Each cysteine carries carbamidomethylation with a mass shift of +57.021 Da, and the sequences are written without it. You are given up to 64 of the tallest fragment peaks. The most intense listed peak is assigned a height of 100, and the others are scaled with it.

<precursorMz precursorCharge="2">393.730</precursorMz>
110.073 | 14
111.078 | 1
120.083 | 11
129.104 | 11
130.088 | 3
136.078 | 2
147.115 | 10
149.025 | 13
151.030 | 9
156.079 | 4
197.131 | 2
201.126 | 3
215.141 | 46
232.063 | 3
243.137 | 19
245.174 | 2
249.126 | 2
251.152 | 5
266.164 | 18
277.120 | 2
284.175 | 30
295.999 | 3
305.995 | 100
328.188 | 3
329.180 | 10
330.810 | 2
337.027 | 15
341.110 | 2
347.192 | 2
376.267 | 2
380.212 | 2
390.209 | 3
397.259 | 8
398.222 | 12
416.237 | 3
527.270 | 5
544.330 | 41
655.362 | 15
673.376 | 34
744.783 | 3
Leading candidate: LEFLHK, 0.99
Explained intensity: 62%
Bonds covered: 5 of 5
Protein: Splicing factor 3B subunit 3 (SF3B3, Q15393)
Taxon: Homo sapiens
Order not shown by the fragments: none
Peak annotations:
* 147.115 = y1
* 284.175 = y2
* 397.259 = y3
* 544.330 = y4
* 673.376 = y5
* 243.137 = b2
* 390.209 = b3
* 129.104 = y1-H2O
* 130.088 = y1-NH3
* 266.164 = y2-H2O
* 655.362 = y5-H2O
* 328.188 = y5-H2O²⁺
* 215.141 = a2
* 249.126 = int. EF-CO
* 251.152 = int. LH
* 277.120 = int. EF
* 398.222 = int. FLH
* 527.270 = int. EFLH
* 110.073 = Imm-H
* 120.083 = Imm-F
* 111.078 = Imm-H iso1

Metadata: The sample was obtained from Homo sapiens. Protease: trypsin. Acquired with HCD fragmentation.